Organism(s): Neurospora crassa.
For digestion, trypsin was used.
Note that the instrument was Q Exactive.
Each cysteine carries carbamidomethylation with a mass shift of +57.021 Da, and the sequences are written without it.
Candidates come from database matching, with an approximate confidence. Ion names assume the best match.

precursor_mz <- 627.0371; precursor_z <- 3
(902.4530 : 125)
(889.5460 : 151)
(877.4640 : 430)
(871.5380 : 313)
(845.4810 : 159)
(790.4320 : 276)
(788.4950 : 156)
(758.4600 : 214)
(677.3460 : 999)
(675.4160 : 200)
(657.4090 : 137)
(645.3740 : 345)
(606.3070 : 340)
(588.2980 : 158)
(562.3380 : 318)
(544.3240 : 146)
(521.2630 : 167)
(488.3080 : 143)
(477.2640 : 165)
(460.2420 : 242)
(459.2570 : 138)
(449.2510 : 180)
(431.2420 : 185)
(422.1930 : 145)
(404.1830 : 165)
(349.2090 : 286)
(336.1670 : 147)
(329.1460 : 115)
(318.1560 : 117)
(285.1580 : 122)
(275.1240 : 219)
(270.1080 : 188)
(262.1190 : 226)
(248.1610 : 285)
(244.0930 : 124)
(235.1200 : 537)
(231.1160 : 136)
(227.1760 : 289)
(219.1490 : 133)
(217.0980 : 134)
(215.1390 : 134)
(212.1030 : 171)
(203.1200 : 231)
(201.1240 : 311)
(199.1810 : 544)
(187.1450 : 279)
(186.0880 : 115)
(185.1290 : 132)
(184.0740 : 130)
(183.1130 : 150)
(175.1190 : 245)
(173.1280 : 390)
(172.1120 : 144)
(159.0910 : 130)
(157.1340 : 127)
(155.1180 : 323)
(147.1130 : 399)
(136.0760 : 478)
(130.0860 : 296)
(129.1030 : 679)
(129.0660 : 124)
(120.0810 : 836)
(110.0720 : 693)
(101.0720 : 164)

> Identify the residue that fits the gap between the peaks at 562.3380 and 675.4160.
Spacing 113.0780 -> leucine or isoleucine (L/I), residue mass 113.0841.

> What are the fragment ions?
147.11 -> y1 +K, 248.16 -> y2 +T, 349.21 -> y3 +T, 477.26 -> y4 +Q, 606.31 -> y5 +E, 677.35 -> y6 +A, 790.43 -> y7 +L, 877.46 -> y8 +S, 227.18 -> b2 +IL, 562.34 -> b5 +PHT, 675.42 -> b6 +I, 788.50 -> b7 +L, 889.55 -> b8 +T, 129.10 -> y1-H2O, 130.09 -> y1-NH3, 459.26 -> y4-H2O, 460.24 -> y4-NH3, 588.30 -> y5-H2O, 544.32 -> b5-H2O, 657.41 -> b6-H2O, 871.54 -> b8-H2O, 199.18 -> a2, 157.13 -> internal LA-CO, 173.13 -> internal LS-CO, 183.11 -> internal LS-H2O, 185.13 -> internal LA, 187.15 -> internal TI-CO, 201.12 -> internal LS, 215.14 -> internal TI, 235.12 -> internal PH, 318.16 -> internal PHT-H2O, 329.15 -> internal AEQ, 336.17 -> internal PHT, 449.25 -> internal LPHT, 101.07 -> Q immonium, 110.07 -> H immonium

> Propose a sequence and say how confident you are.
ILPHTILTLSLAEQTTK
How sure: high
Not ruled out: none

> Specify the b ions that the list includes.
b2, b5, b6, b7 and b8.